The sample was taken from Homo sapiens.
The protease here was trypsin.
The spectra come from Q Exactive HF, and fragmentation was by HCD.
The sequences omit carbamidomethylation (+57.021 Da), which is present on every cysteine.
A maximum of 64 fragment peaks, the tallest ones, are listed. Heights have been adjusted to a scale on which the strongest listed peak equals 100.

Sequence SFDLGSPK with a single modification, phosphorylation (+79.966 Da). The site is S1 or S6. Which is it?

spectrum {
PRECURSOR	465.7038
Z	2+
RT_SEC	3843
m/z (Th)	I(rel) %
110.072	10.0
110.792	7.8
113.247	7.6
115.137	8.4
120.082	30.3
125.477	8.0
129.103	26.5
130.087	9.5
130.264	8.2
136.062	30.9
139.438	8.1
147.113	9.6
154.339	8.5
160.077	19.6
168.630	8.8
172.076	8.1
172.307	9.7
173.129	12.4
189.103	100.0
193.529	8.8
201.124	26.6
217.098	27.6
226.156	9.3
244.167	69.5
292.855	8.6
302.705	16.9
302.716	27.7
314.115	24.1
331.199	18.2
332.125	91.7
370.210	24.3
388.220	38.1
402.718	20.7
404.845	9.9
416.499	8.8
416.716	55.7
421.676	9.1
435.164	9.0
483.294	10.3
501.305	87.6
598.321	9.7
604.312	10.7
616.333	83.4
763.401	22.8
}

The site is S1: S[Phospho]FDLGSPK. It is S1, and not S6, that fits y4 at 388.220, y5 at 501.305 and y6 at 616.333.

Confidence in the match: secure, 99%
Annotated peaks: 147.113 [y1], 244.167 [y2], 331.199 [y3], 388.220 [y4], 501.305 [y5], 616.333 [y6], 763.401 [y7], 129.103 [y1-H2O], 130.087 [y1-NH3], 226.156 [y2-H2O], 370.210 [y4-H2O], 483.294 [y5-H2O], 598.321 [y6-H2O], 217.098 [b2-H3PO4], 332.125 [b3-H3PO4], 416.716 [p-H3PO4 2+], 120.082 [immonium F]